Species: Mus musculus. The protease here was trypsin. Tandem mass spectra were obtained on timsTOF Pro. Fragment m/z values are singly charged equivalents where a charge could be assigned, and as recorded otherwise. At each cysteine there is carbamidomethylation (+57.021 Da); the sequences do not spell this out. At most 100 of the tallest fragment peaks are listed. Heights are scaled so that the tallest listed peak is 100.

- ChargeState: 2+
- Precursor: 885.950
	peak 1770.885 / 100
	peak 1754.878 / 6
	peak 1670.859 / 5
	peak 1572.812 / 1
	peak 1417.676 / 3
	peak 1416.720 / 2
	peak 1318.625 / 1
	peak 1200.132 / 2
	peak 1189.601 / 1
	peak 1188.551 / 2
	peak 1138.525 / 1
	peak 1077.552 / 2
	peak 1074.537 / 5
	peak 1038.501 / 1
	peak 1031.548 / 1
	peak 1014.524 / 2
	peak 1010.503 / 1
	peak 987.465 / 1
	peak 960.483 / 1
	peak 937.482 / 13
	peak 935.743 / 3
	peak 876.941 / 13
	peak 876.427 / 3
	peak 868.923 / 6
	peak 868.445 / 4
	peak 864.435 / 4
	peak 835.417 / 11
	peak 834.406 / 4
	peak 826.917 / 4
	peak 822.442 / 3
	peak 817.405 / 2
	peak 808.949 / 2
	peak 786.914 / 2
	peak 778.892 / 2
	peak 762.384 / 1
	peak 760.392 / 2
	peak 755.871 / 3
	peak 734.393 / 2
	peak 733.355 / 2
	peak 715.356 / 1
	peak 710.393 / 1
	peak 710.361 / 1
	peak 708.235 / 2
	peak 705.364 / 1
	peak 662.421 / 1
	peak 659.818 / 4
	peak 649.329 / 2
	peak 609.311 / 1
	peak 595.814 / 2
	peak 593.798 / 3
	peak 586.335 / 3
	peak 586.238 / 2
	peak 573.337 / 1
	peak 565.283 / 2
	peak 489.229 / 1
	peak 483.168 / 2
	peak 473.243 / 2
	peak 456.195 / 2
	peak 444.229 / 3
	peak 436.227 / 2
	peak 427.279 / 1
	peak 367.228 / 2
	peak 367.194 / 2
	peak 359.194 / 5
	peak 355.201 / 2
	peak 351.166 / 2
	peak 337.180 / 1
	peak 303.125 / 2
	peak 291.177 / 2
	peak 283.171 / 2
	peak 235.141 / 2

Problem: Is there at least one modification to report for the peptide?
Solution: No, none.

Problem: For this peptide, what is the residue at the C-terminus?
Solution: Arginine [R].

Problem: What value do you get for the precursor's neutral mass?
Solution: A neutral mass of 1769.885 Da follows from (m/z − 1.00728) × 2.

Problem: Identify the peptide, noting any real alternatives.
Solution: TPGVVENHGFFLNPSR
Confidence: 0.99
Also possible: -

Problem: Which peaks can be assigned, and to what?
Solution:
- b(4), 355.201
- y(4), 473.243
- y(5), 586.335
- y(14)++, 786.914
- y(15)-NH3++, 826.917
- b(8), 834.406
- y(15)++, 835.417
- parent-H2O++, 876.941
- y(8), 937.482
- a(10), 1010.503
- b(10), 1038.501
- y(9), 1074.537
- y(12), 1416.720
- y(14), 1572.812
- parent, 1770.885

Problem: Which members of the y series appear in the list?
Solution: y4, y5, y8, y9, y12, y14 and y15.